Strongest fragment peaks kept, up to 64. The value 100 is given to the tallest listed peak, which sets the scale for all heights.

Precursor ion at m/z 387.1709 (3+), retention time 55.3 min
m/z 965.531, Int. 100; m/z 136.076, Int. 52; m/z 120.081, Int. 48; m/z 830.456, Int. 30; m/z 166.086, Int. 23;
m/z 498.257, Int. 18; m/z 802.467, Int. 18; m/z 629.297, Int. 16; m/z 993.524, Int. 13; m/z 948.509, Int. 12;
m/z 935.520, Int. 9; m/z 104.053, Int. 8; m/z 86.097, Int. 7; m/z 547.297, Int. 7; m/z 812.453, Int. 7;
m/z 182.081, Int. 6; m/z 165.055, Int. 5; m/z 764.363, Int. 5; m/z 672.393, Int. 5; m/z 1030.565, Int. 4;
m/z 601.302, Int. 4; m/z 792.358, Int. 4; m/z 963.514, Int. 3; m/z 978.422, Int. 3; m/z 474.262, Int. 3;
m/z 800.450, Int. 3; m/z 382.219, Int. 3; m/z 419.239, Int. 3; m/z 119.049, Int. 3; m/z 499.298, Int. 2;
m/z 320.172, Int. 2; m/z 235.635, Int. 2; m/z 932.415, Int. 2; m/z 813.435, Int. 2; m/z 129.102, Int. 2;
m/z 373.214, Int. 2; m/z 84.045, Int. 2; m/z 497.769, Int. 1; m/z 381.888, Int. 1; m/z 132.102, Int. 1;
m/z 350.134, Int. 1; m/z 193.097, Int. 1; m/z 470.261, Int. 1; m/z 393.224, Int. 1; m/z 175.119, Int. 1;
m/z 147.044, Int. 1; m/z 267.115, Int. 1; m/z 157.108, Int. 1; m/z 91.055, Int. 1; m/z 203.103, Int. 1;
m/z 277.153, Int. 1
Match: GRFHMYEGY - very high
Chemical formula: C53H70N14O14S
Error: -0.7 ppm
Share of listed intensity explained: 37%
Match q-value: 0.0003
Protein match: Purine nucleoside phosphorylase (PNP, P00491)
Organism: Homo sapiens
Neutral mass: 1158.491 Da
Identified fragments: 136.08: immonium Y; 120.08: immonium F; 498.26: b4+; 629.30: b5+; 104.05: immonium M; 182.08: y1+; 764.36: a6+; 601.30: a5+; 792.36: b6+; 978.42: b8+; 84.05: immonium E-H2O; 350.13: y3-H2O+; 470.26: a4+

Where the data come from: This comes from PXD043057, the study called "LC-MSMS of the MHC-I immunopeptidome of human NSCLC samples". The sample material stems from Homo sapiens. Experimental condition: material: lung tumor tissue; clinical group: non-small cell lung carcinoma; extract: MHC class I immunoprecipitation (W6/32), eluted peptides. Note that the peptides were measured with no protease digestion. Measured on orbitrap.